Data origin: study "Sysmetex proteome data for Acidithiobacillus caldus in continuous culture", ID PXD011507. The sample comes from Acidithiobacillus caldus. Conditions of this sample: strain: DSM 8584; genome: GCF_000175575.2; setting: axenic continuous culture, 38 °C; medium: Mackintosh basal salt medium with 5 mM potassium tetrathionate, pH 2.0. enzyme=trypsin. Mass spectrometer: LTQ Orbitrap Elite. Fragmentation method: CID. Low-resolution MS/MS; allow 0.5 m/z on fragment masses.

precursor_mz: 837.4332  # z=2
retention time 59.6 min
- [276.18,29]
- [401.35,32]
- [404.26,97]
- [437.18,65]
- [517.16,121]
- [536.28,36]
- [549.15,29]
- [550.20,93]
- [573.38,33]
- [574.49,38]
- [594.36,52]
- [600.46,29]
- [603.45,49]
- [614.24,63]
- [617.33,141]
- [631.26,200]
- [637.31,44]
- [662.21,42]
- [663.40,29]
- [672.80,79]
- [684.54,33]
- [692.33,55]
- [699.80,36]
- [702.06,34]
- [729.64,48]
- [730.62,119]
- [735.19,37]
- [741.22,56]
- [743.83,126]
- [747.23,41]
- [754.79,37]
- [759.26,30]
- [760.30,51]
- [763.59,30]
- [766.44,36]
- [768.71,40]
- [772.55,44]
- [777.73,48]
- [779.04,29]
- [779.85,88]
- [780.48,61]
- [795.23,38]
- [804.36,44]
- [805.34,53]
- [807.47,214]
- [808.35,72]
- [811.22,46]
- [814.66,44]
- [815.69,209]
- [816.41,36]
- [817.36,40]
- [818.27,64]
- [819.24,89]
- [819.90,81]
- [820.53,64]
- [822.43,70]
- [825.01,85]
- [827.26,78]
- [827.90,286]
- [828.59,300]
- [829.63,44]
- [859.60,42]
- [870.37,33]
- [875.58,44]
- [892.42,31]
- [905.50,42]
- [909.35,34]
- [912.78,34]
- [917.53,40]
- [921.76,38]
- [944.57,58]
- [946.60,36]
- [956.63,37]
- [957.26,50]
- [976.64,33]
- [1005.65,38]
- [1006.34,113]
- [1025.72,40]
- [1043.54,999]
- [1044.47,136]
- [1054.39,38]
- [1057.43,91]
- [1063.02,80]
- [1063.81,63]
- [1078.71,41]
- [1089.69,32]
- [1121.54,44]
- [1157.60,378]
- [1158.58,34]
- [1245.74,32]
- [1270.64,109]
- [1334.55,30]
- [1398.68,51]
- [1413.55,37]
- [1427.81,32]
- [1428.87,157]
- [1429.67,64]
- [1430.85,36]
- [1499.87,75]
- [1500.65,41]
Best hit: M(+15.99)QQLNPSEISELIR
Confidence: very strong, 99%
Molecular formula: C70H120N20O25S
Theoretical neutral mass: 1672.8454 Da
Intensity explained: 38%
Cleavages seen: 7 of 13
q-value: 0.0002
Measured neutral mass: 1672.852 Da
Interpreted peaks: y(3) at 401.35, y(5) at 617.33, y(6) at 730.62, y(9) at 1043.54, y(10) at 1157.60, y(11) at 1270.64, y(12) at 1398.68, b(2) at 276.18, b(3) at 404.26, b(4) at 517.16, b(5) at 631.26, b(9) at 1057.43, b(5)-NH3 at 614.24, parent-H2O²⁺ at 828.59, y(9) M+1 at 1044.47, y(10) M+1 at 1158.58